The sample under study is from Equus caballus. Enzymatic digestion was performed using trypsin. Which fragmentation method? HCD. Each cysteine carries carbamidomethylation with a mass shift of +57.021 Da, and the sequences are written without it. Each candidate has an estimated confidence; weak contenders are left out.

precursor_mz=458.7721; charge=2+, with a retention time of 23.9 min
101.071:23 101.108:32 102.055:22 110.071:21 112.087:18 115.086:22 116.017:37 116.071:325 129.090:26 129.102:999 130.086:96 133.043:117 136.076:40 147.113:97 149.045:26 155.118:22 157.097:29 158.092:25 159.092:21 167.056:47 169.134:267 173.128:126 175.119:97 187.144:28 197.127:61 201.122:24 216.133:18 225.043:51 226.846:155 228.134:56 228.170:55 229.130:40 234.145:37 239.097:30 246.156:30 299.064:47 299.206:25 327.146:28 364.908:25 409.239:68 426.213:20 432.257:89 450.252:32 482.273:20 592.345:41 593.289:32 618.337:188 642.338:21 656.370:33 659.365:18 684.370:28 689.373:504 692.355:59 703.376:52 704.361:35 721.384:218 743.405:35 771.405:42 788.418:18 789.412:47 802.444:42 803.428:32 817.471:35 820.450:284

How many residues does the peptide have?
Residue count: 8.

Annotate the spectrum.
y1 175.119; y2 246.156; y4 432.257; y5 618.337; y6 689.373; y7 817.471; y7(2+) 409.239; b2 228.170; b3 299.206; y1-NH3 158.092; y2-NH3 229.130; b4-H2O(2+) 234.145; immonium K 101.108; immonium R-NH3 112.087; immonium W 159.092

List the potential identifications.
VKAWSVAR
Estimated confidence: secure

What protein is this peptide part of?
Albumin (ALB, P35747), residues 234 to 241.